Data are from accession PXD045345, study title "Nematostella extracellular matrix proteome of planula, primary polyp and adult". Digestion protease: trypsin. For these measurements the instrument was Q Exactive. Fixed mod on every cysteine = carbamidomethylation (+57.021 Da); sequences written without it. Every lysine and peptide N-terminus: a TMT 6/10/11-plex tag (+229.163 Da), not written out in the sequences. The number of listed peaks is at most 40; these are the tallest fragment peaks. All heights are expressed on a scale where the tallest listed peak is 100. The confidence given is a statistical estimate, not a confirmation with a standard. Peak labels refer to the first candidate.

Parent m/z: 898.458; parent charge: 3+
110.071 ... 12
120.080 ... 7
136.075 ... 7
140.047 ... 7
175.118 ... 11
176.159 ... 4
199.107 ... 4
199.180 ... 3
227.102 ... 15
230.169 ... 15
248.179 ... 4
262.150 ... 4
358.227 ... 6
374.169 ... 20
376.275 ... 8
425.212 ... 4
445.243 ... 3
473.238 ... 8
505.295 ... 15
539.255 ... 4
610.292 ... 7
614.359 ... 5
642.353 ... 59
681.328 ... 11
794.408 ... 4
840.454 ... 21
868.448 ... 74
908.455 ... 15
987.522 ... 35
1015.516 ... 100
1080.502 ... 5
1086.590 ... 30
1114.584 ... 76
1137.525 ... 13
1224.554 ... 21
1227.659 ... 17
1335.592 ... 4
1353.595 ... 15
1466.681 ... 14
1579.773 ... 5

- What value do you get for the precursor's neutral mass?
  Mass (neutral) 2692.352 Da, computed as (m/z − 1.00728) × 3.

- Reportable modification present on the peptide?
  No, nothing to report.

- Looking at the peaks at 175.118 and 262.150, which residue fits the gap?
  Gap 87.032: serine (S), residue mass 87.032.

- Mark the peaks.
  m/z 175.12: y(1) +R
m/z 262.15: y(2) +S
m/z 425.21: y(3) +Y
m/z 539.26: y(4) +N
m/z 610.29: y(5) +A
m/z 681.33: y(6) +A
m/z 794.41: y(7) +L
m/z 908.46: y(8) +N
m/z 1080.50: y(10) +GD
m/z 1137.53: y(11) +G
m/z 1224.55: y(12) +S
m/z 1353.60: y(13) +E
m/z 1466.68: y(14) +I
m/z 1579.77: y(15) +I
m/z 358.23: b(1) +Q
m/z 505.30: b(2) +F
m/z 642.35: b(3) +H
m/z 868.45: b(5) +PE
m/z 1015.52: b(6) +F
m/z 1114.58: b(7) +V
m/z 1227.66: b(8) +I
m/z 1335.59: y(13)-18
m/z 614.36: a(3)
m/z 840.45: a(5)
m/z 987.52: a(6)
m/z 1086.59: a(7)
m/z 199.11: int PE-28
m/z 227.10: int PE
m/z 374.17: int PEF
m/z 473.24: int PEFV
m/z 110.07: immonium H
m/z 120.08: immonium F
m/z 136.08: immonium Y
m/z 230.17: tag ion

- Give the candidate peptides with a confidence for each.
  1. QFHPEFVIIESGGDNLAANYSR | 99%

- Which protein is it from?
  CobW/HypB/UreG nucleotide-binding domain-containing protein (NEMVEDRAFT_v1g110033, A7S9M1), residues 123 to 144; the same sequence is also encoded elsewhere (other genes: 1).

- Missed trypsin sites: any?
  There are none.

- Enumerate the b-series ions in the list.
  b1, b2, b3, b5, b6, b7 and b8.